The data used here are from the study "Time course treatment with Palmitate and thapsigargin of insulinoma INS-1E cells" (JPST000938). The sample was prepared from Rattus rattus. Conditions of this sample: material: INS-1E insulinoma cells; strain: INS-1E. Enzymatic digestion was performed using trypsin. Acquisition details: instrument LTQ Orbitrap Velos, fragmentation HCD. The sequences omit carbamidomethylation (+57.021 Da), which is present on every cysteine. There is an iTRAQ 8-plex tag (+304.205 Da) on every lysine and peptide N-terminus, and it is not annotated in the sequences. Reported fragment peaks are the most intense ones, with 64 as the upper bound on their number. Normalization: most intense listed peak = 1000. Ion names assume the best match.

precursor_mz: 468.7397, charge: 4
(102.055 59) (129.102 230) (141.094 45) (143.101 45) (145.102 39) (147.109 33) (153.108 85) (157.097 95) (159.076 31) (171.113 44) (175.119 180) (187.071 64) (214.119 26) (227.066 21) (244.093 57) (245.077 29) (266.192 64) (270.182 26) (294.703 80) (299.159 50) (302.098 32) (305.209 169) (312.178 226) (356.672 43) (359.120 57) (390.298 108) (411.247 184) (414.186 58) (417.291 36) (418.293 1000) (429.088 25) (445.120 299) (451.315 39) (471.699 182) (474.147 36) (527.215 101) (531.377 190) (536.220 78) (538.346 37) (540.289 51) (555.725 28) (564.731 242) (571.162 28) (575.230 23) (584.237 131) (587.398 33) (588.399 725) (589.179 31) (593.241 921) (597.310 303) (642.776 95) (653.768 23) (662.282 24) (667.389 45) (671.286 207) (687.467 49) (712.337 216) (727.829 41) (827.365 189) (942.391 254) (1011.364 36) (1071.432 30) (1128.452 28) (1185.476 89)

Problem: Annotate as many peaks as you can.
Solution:
mz,ion
102.055,immonium E
129.102,int GV-CO
157.097,int GV
159.076,int GE-CO
171.113,int LG
175.119,y1
187.071,int GE
214.119,int GVG
227.066,int ED-H2O
244.093,int GGE
245.077,int ED
270.182,int LGV
299.159,y5++
302.098,int GED
305.209,intact tag
312.178,y2
356.672,y6++
359.120,int GGED
390.298,a1
411.247,y3
414.186,y7++
418.293,b1
471.699,y8++
527.215,y9-H2O++
531.377,b2
536.220,y9++
540.289,y4
555.725,y10-H2O++
564.731,y10++
584.237,y11-H2O++
588.399,b3
593.241,y11++
597.310,y5
642.776,y12++
662.282,y13-H2O++
671.286,y13++
687.467,b4
712.337,y6
727.829,y14++
827.365,y7
942.391,y8
1071.432,y9
1128.452,y10
1185.476,y11

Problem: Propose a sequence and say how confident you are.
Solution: ILGVGGEDDDGEVHR (almost certain)

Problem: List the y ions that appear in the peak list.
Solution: y1, y2, y3, y4, y5, y6, y7, y8, y9, y10, y11, y12, y13 and y14.